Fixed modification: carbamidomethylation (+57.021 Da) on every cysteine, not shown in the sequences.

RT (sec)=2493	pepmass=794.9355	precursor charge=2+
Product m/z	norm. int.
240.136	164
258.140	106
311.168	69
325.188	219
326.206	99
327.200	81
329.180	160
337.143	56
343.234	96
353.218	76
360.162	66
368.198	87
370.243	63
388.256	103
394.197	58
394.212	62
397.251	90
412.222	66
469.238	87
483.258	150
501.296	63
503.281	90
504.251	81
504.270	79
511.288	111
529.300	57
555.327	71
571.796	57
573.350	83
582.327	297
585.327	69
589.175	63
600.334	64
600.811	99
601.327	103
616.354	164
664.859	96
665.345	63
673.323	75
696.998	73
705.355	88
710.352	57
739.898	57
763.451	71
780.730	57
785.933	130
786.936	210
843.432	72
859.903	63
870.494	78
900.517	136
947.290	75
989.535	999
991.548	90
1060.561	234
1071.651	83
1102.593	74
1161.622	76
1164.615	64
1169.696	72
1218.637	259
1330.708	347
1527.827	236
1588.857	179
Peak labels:
388.256	y(4)
503.281	y(5)
616.354	y(6)
989.535	y(9)
1060.561	y(10)
1161.622	y(11)
1218.637	y(12)
258.140	b(3)
529.300	b(6)
600.334	b(7)
370.243	y(4)-H2O
600.811	y(12)-H2O(2+)
240.136	b(3)-H2O
353.218	b(4)-H2O
511.288	b(6)-H2O
582.327	b(7)-H2O
785.933	prec-H2O(2+)
1588.857	prec
329.180	internal-SALG
First choice: VSALGTAPEFIDGLAK - 99%
Molecular formula: C72H117N17O23
Calculated mass: 1587.8508 Da
Precursor error: +3.5 ppm
Share of listed intensity explained: 45%
Protein match: Ferrochelatase (hemH, B8GW40)
Location: 296-311

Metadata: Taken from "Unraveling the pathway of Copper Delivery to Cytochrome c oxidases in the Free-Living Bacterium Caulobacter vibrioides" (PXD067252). Taxon: Caulobacter vibrioides NA1000. Conditions of this sample: strain: NA1000; material: whole cells. The protease here was trypsin. Which instrument? timsTOF Pro.